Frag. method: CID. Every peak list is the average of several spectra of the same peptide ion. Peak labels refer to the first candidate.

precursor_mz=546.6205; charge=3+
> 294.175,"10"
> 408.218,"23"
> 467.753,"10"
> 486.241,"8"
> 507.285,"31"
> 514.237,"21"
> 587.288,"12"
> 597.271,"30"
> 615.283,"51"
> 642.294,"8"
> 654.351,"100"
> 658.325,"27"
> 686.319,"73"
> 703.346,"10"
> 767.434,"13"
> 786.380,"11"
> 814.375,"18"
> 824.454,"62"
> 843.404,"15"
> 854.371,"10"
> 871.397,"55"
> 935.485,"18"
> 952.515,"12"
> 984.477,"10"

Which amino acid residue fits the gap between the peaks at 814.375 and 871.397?
A residue mass of 57.021, that of glycine (G), matches the observed gap of 57.022.

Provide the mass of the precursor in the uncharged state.
1636.840 Da; that is (m/z − 1.00728) times 3.

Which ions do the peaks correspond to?
294.175 [y2]; 408.218 [y3]; 507.285 [y4]; 654.351 [y5]; 767.434 [y6]; 824.454 [y7]; 952.515 [y8]; 514.237 [b4]; 615.283 [b5]; 686.319 [b6]; 814.375 [b7]; 871.397 [b8]; 984.477 [b9]; 935.485 [y8-17]; 597.271 [b5-18]; 854.371 [b8-17]; 486.241 [a4]; 587.288 [a5]; 658.325 [a6]; 786.380 [a7]; 843.404 [a8]

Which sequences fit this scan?
MRPETAQGIFVNFK - very strong

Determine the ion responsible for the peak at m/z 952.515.
m/z 952.515 is assigned as y8, that is, the last 8 residues (QGIFVNFK), charge 1+.